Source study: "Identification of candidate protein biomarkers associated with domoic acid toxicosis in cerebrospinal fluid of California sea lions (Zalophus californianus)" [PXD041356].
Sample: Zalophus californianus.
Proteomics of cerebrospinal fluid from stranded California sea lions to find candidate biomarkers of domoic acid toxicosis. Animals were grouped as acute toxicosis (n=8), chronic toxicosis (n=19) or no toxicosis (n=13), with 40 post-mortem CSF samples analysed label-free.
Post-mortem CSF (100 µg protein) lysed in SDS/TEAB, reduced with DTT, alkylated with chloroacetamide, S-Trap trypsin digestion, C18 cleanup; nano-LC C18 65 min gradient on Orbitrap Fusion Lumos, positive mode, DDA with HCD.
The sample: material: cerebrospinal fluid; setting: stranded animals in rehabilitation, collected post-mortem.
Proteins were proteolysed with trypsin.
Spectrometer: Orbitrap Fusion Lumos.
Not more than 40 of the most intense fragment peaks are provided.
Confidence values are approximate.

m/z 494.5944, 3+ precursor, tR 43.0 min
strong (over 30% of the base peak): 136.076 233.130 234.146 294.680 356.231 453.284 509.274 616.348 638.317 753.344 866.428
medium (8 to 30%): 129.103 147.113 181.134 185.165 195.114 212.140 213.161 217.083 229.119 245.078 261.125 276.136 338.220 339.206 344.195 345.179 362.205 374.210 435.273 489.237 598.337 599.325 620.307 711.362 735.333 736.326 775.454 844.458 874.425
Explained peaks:
y1-H2O 129.103
imm Y 136.076
y1 147.113
internal DE-CO 217.083
internal LD 229.119
internal PY-CO 233.130
y2 234.146
internal DE 245.078
internal PY 261.125
internal FQ 276.136
b3-H2O 338.220
b3-NH3 339.206
y3-H2O 344.195
y3-NH3 345.179
b3 356.231
y3 362.205
internal PYL 374.210
b4-H2O 435.273
b4 453.284
internal PYLD 489.237
y4 509.274
b5-H2O 598.337
b5-NH3 599.325
b5 616.348
y5-H2O 620.307
y5 638.317
y6-H2O 735.333
y6 753.344
b7 844.458
y7 866.428
Candidates, best first:
#1 KVQPYLDEFQSK [99%]
Modified residues: none; Chemical formula: C68H104N16O21; Theoretical neutral mass: 1480.7562 Da; Mass error: +3.5 ppm; Protein: Apolipoprotein A-I (APOA1, A0A6J2BWZ3); Location: 119-130; Species: Zalophus californianus; Observed mass: 1480.761 Da; Residues the ladder does not order: K1-Q3